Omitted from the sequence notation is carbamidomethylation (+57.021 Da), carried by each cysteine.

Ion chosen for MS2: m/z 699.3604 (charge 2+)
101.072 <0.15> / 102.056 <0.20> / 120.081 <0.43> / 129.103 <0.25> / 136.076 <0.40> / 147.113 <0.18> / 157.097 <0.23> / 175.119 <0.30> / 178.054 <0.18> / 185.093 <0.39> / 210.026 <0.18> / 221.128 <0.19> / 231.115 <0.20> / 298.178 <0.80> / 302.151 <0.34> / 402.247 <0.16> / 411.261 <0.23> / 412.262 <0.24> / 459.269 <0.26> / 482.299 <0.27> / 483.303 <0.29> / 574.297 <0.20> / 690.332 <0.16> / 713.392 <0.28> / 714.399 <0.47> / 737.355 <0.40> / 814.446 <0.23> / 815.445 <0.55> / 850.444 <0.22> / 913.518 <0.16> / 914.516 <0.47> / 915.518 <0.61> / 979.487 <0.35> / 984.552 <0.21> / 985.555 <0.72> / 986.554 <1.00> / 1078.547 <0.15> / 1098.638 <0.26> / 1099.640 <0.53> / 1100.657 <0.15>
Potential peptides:
#1 FTAVQ(deam)IYDGLNR: near certain, 99%
PTMs: deamidation on Q5; Formula: C63H96N16O20; Calculated monoisotopic mass: 1396.6987 Da; Error: +5.4 ppm; Intensity explained: 28%; Backbone bonds with an ion: 8 of 11; Source protein: S-layer homology domain-containing protein (KB449_35480, A0ABT6TTT8); Location: 110-121; Precursor neutral mass: 1396.706 Da
Fragment ions:
101.072 <0.15> n/a / 102.056 <0.20> n/a / 120.081 <0.43> imm. F / 129.103 <0.25> n/a / 136.076 <0.40> imm. Y / 147.113 <0.18> n/a / 157.097 <0.23> n/a / 175.119 <0.30> y1 / 178.054 <0.18> n/a / 185.093 <0.39> n/a / 210.026 <0.18> n/a / 221.128 <0.19> a2 / 231.115 <0.20> b2-18 / 298.178 <0.80> n/a / 302.151 <0.34> b3-18 / 402.247 <0.16> y3 / 411.261 <0.23> n/a / 412.262 <0.24> n/a / 459.269 <0.26> y4 / 482.299 <0.27> n/a / 483.303 <0.29> n/a / 574.297 <0.20> y5 / 690.332 <0.16> n/a / 713.392 <0.28> n/a / 714.399 <0.47> n/a / 737.355 <0.40> y6 / 814.446 <0.23> n/a / 815.445 <0.55> n/a / 850.444 <0.22> y7 / 913.518 <0.16> n/a / 914.516 <0.47> n/a / 915.518 <0.61> n/a / 979.487 <0.35> y8 / 984.552 <0.21> n/a / 985.555 <0.72> n/a / 986.554 <1.00> n/a / 1078.547 <0.15> y9 / 1098.638 <0.26> n/a / 1099.640 <0.53> n/a / 1100.657 <0.15> n/a

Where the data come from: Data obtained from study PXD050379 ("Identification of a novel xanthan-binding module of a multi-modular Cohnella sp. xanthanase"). Source organism: Cohnella sp. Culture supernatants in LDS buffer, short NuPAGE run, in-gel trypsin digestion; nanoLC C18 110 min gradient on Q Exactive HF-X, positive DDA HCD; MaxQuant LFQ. The sample: strain: 56 VKM B-36720; genome: JAZDQE000000000; material: culture supernatant (secretome); extract: in-gel tryptic digest. Protease: trypsin. Fragmentation was carried out by HCD.